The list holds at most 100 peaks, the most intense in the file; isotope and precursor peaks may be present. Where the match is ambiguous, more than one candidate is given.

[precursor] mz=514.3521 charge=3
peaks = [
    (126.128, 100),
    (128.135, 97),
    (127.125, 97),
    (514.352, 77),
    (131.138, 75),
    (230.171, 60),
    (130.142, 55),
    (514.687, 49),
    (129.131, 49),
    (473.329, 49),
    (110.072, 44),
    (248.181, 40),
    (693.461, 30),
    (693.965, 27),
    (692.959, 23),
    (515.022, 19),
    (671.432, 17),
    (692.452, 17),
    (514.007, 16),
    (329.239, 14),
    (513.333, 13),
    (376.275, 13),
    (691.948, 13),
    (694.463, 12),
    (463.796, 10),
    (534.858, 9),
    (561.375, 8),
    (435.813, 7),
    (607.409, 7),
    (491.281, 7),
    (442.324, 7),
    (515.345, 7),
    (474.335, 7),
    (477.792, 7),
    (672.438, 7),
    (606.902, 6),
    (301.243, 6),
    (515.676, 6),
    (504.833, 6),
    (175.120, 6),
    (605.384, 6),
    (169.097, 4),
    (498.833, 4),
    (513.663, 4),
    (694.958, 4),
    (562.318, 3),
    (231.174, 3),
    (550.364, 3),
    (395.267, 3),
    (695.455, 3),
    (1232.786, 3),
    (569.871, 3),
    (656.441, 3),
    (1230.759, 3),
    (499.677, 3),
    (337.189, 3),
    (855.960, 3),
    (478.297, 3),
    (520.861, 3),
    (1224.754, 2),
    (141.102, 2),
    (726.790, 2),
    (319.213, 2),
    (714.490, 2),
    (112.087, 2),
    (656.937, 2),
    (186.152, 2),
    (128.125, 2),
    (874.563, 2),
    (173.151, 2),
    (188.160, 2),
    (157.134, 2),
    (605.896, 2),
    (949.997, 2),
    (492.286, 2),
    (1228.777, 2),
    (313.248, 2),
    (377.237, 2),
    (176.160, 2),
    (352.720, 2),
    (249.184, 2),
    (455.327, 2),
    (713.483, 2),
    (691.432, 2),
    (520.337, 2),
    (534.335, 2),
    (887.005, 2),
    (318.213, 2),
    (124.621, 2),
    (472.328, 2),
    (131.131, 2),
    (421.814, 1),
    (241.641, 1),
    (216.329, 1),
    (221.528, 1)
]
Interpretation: (tmt)-VLAK(tmt)PTPK(tmt) - 95%
PTMs: a TMT 6/10/11-plex tag on the N-terminus, a TMT 6/10/11-plex tag on K4 and a TMT 6/10/11-plex tag on K8 | Theoretical neutral mass: 1540.0321 Da | Matched intensity: 67% | Backbone bonds with an ion: 5 of 7 | Protein: Proteoglycan 4 (PRG4, Q92954) | Organism: Homo sapiens | Measured neutral mass: 1540.034 Da | Stretches of unproven order: A3-K4, P5-T6
Peaks accounted for: y1 (376.275); y2 (473.329); y4 (671.432); y6^2 (550.364); y7^2 (606.902); b1 (329.239); b2 (442.324); b4^2 (435.813); b6^2 (534.858); a1 (301.243); parent^3 (514.352); intact tag (230.171); reporter (126.128); reporter (127.125); reporter (128.125); reporter (128.135); reporter (129.131); reporter (130.142); reporter (131.131); reporter (131.138); intact tag+i (231.174); y2+i (474.335); parent^3+i (514.687); parent^3+2i (515.022); y7^2+i (607.409); y4+i (672.438)

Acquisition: The sample was sourced from Homo sapiens. Protease used: trypsin. Instrument: Q Exactive, HCD.